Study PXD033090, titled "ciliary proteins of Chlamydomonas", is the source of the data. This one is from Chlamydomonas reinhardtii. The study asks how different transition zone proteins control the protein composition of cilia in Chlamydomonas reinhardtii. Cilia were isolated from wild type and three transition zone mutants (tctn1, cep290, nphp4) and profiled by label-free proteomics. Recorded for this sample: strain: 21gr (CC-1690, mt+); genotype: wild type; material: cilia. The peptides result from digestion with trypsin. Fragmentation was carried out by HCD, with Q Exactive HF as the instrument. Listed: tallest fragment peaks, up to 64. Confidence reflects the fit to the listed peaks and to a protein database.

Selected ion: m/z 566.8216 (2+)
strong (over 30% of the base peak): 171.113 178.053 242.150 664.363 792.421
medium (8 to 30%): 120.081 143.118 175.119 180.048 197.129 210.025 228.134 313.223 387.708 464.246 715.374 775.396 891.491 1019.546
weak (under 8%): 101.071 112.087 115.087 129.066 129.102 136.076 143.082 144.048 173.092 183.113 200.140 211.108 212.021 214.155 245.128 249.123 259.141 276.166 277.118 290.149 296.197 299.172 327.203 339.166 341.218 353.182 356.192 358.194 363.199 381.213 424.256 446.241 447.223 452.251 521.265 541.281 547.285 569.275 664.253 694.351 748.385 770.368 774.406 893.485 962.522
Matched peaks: immonium Q 101.071 | immonium R-NH3 112.087 | int GA 129.066 | a2+ 143.118 | b2+ 171.113 | y1+ 175.119 | int VQ-CO 200.140 | a3+ 214.155 | int VQ 228.134 | b3+ 242.150 | y2-NH3+ 259.141 | y2+ 276.166 | int AVQ 299.172 | a4+ 313.223 | int VQV 327.203 | b4+ 341.218 | int GAVQ 356.192 | y3+ 363.199 | y7-H2O++ 387.708 | y4-NH3+ 447.223 | b5-NH3+ 452.251 | y4+ 464.246 | y5-H2O+ 547.285 | y6+ 664.363 | y7-H2O+ 774.406 | y7-NH3+ 775.396 | y7+ 792.421 | y8+ 891.491 | y9+ 962.522 | y10+ 1019.546
Sequence: IGAVQVTTSTR
Confidence: high
Modifications: none
Theoretical neutral mass: 1131.6248 Da
Share of listed intensity explained: 65%
Bond coverage: 9 of 10
Precursor neutral mass: 1131.629 Da